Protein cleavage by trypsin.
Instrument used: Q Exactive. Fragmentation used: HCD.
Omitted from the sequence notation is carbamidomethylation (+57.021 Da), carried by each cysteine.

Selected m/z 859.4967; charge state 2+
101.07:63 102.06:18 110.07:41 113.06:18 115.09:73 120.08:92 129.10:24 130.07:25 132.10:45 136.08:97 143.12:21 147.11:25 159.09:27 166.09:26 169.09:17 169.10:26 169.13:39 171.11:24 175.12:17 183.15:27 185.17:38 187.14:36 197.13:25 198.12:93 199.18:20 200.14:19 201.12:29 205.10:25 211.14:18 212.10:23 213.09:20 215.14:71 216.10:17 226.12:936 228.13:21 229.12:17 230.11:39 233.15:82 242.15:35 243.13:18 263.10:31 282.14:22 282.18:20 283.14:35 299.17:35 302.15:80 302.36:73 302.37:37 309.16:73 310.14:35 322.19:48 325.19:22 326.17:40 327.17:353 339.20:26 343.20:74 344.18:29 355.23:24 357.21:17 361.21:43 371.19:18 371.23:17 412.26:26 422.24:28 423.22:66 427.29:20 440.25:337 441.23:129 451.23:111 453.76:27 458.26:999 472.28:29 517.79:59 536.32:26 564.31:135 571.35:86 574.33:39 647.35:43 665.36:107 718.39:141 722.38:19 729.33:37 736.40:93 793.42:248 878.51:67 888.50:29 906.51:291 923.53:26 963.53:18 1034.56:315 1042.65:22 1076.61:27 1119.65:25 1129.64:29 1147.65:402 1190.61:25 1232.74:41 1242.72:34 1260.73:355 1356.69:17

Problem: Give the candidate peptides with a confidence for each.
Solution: ALHELTAGIQLLPQTL (almost certain, 99%)

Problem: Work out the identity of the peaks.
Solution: 101.07 imm. Q, 102.06 imm. E, 110.07 imm. H, 132.10 y1, 143.12 internal-GI-CO, 171.11 internal-GI, 183.15 internal-LP-CO, 198.12 internal-PQ-CO, 211.14 internal-LP, 212.10 internal-QT-H2O, 215.14 y2-H2O, 226.12 internal-PQ, 230.11 internal-QT, 233.15 y2, 242.15 internal-IQ, 243.13 internal-EL, 299.17 internal-GIQ, 309.16 internal-PQT-H2O, 322.19 b3, 327.17 internal-PQT, 339.20 internal-LPQ, 343.20 y3-H2O, 344.18 y3-NH3, 355.23 internal-IQL, 361.21 y3, 412.26 internal-GIQL, 440.25 y4-H2O, 441.23 y4-NH3, 451.23 b4, 453.76 b9++, 458.26 y4, 517.79 b10++, 536.32 a5, 564.31 b5, 571.35 y5, 574.33 b11++, 647.35 b6-H2O, 665.36 b6, 718.39 b7-H2O, 736.40 b7, 793.42 b8, 878.51 a9, 888.50 b9-H2O, 906.51 b9, 1034.56 b10, 1119.65 a11, 1129.64 b11-H2O, 1147.65 b11, 1232.74 a12, 1242.72 b12-H2O, 1260.73 b12

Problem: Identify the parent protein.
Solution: Phosphoglucosamine mutase (glmM, Q5ZRT4), residues 358 to 373.